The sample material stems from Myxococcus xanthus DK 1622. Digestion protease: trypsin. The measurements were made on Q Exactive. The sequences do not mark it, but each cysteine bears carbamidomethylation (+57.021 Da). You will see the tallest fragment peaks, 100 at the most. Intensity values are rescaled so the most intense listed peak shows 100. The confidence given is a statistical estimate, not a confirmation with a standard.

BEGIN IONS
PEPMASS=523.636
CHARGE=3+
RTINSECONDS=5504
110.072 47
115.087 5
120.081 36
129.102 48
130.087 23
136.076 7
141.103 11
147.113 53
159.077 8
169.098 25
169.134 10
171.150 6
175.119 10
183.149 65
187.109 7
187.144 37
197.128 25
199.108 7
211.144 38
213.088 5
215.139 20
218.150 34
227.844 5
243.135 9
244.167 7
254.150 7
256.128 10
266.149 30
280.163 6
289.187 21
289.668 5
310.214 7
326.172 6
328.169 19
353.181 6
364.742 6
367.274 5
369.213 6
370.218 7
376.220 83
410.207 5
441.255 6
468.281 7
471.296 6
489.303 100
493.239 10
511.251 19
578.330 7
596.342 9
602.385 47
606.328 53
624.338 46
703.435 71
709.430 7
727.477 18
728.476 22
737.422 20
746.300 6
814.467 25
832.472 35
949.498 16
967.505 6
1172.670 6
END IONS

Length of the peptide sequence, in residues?
Number of residues: 16.

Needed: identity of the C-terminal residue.
That is lysine (K).

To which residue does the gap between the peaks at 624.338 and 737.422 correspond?
gap=113.084; residue=leucine or isoleucine (L/I); residue mass=113.084

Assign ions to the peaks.
129.102 -> y1-H2O | 130.087 -> y1-NH3 | 141.103 -> PA-CO internal | 147.113 -> y1 | 159.077 -> AS internal | 169.098 -> PA internal | 183.149 -> a2 | 187.144 -> TL-CO internal | 197.128 -> TL-H2O internal | 211.144 -> b2 | 215.139 -> TL internal | 218.150 -> y2 | 243.135 -> LE internal | 256.128 -> PAS internal | 266.149 -> PPA internal | 289.187 -> y3 | 353.181 -> PPAS internal | 376.220 -> y4 | 410.207 -> PPASG internal | 471.296 -> y5-H2O | 489.303 -> y5 | 511.251 -> PPASGT internal | 596.342 -> a7 | 602.385 -> y6 | 606.328 -> b7-H2O | 624.338 -> b7 | 703.435 -> y7 | 737.422 -> b8 | 814.467 -> y8-H2O | 832.472 -> y8 | 949.498 -> b10-H2O | 967.505 -> b10

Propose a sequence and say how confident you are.
LPPASGTLETLLSAAK, confident